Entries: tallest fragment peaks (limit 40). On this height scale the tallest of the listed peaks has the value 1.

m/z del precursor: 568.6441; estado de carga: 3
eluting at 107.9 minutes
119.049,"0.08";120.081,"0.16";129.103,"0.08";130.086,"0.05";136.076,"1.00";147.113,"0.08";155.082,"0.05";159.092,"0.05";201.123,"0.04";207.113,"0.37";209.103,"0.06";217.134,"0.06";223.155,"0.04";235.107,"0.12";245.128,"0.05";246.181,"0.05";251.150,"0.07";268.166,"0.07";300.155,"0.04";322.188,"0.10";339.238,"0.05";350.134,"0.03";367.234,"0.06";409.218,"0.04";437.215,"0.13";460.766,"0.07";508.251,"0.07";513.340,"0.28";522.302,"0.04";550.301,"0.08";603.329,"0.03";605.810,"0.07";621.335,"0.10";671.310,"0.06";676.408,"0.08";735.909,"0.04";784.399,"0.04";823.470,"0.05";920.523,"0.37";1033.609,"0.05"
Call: YADLAHLPFYPGLVK (very high)
Calculated monoisotopic mass: 1702.9083 Da; Error: +1.3 ppm; Bonds covered: 9 of 14; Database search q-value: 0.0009; Source protein: nucleoside-diphosphate kinase (NEMVEDRAFT_v1g115087, A7SE67); Protein positions: 64-78; Protein's organism: Nematostella vectensis; Peptide ends: one end was not made by the enzyme; Residues whose order the peaks leave open: Y1-A2, L4-H6, P11-L13
Marked peaks: 147.113: y1+ +K, 246.181: y2+ +V, 513.340: y5+ +PGL, 676.408: y6+ +Y, 823.470: y7+ +F, 920.523: y8+ +P, 460.766: y8++, 1033.609: y9+ +L, 235.107: b2+ +YA, 350.134: b3+ +D, 671.310: b6+ +LAH, 784.399: b7+ +L, 129.103: y1-H2O+, 130.086: y1-NH3+, 207.113: a2+, 155.082: int. PG, 209.103: int. AH, 217.134: int. PF-CO, 223.155: int. HL-CO, 245.128: int. PF, 251.150: int. HL, 268.166: int. PGL, 300.155: int. ADL, 322.188: int. LAH, 367.234: int. PGLV, 437.215: int. DLAH, 120.081: Imm-F, 136.076: Imm-Y

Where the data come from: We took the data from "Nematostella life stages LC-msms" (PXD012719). This one is from Nematostella vectensis. Enzyme: trypsin. Spectra from Q Exactive, fragmentation method HCD.